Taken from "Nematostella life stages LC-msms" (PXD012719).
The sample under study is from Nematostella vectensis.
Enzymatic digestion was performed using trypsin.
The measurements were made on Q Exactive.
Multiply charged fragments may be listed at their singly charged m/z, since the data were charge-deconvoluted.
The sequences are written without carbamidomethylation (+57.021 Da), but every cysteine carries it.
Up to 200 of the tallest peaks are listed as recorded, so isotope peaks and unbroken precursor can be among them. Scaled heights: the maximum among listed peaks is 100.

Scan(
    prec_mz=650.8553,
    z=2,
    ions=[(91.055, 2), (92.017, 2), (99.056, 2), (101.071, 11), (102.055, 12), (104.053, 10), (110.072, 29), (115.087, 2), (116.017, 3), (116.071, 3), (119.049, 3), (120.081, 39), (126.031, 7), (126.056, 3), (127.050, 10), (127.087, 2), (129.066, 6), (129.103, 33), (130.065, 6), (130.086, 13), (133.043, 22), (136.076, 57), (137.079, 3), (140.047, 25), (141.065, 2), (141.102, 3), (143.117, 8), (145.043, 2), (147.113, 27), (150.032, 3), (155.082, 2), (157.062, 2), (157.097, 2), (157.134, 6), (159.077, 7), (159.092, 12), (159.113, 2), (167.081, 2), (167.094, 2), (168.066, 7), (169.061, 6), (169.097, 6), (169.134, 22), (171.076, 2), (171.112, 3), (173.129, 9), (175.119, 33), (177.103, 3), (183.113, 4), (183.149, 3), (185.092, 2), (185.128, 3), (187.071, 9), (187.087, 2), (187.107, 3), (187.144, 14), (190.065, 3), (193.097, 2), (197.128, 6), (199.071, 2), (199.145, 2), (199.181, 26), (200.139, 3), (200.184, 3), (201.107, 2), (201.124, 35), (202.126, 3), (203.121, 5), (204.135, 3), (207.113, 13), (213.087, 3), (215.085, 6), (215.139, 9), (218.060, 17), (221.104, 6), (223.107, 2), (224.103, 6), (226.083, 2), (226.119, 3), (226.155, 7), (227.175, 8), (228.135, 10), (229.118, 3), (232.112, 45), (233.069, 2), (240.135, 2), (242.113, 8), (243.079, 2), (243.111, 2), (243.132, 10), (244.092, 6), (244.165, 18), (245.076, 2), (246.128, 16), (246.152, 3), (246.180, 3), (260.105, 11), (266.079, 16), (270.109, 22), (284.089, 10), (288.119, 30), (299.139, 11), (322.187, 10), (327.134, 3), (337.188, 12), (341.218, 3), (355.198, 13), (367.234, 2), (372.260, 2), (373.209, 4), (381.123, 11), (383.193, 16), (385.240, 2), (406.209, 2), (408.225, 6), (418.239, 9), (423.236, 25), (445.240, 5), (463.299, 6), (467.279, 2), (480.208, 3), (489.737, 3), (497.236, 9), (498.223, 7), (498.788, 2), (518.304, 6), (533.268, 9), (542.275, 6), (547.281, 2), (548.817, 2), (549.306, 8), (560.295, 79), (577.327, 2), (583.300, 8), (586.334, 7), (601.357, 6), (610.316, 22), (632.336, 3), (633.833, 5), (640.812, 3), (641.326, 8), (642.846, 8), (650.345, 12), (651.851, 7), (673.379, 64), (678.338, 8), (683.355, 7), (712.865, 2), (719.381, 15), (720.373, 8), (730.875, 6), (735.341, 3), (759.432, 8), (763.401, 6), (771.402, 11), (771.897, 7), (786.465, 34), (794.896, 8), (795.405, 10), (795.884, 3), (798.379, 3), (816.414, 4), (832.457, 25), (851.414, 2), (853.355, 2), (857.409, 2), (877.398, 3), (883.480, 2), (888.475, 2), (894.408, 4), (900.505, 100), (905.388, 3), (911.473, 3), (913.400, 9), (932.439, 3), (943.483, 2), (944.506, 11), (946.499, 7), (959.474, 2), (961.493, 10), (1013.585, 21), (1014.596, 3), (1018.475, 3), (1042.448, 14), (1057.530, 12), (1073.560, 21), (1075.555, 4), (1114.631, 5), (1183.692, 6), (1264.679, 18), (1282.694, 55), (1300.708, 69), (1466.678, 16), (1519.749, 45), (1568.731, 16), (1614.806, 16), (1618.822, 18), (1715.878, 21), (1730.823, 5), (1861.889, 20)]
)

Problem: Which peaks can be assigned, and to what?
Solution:
175.12  y1
322.19  y2
423.24  y3
560.30  y4
673.38  y5
786.47  y6
900.51  y7
1013.59  y8
1114.63  y9
586.33  y10(2+)
187.07  b2
288.12  b3
406.21  y3-NH3
883.48  y7-NH3
498.79  y8-NH3(2+)
548.82  y9-H2O(2+)
549.31  y9-NH3(2+)
577.33  y10-H2O(2+)
169.06  b2-H2O
270.11  b3-H2O
383.19  b4-H2O
497.24  b5-H2O
498.22  b5-NH3
610.32  b6-H2O
102.06  a1
159.08  a2
1300.71  precursor
341.22  internal-INL
110.07  immonium H
120.08  immonium F
1014.60  y8+i

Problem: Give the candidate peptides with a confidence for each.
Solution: EGTINLIHTFR
Reliability: confident, 99%

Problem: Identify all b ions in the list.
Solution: b2 and b3.

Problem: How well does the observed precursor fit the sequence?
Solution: Expected m/z 650.8540; deviation +1.9 ppm.

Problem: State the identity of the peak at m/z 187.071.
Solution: m/z 187.071 is b2: the first 2 residues (EG), charge 1+.